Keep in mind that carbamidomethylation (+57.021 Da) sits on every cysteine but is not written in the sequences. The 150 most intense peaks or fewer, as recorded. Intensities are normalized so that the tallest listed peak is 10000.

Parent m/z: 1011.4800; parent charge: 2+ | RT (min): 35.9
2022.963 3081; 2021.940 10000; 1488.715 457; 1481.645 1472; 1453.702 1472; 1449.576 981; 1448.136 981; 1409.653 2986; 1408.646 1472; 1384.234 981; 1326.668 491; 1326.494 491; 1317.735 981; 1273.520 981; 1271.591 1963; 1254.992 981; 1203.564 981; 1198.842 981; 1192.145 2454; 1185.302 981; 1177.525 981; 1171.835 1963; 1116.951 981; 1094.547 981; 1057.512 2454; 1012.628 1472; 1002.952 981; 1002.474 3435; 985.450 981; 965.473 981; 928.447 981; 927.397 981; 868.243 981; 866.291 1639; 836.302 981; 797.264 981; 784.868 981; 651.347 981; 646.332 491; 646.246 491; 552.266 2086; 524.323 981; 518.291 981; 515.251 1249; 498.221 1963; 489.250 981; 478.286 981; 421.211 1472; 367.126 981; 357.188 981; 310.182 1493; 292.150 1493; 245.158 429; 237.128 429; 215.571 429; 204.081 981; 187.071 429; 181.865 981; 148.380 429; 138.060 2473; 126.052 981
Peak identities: 310.182 (y2) | 928.447 (y7) | 1057.512 (y8) | 1271.591 (y10) | 1408.646 (y11) | 187.071 (b2) | 515.251 (b5) | 965.473 (b9) | 421.211 (y3-17) | 498.221 (b5-17) | 1177.525 (b11-18) | 1002.474 (precursor-18^2) | 1002.952 (precursor-17^2)
Peptide call: EGTINVHDVETQFNQYK, 0.90
Monoisotopic mass: 2020.9490 Da | Share of listed intensity explained: 24% | Bonds covered: 7 of 16 | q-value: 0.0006 | Observed mass: 2020.945 Da | Order not fixed by the main ion series: E1-G2, T3-N5, D8-V9, T11-Q15, Y16-K17

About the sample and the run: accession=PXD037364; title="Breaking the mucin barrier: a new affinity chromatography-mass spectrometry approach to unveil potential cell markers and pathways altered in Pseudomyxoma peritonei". Species in the dataset: Homo sapiens and Trypanosoma cruzi cruzi. Digested with trypsin. The spectra were recorded on TripleTOF 6600.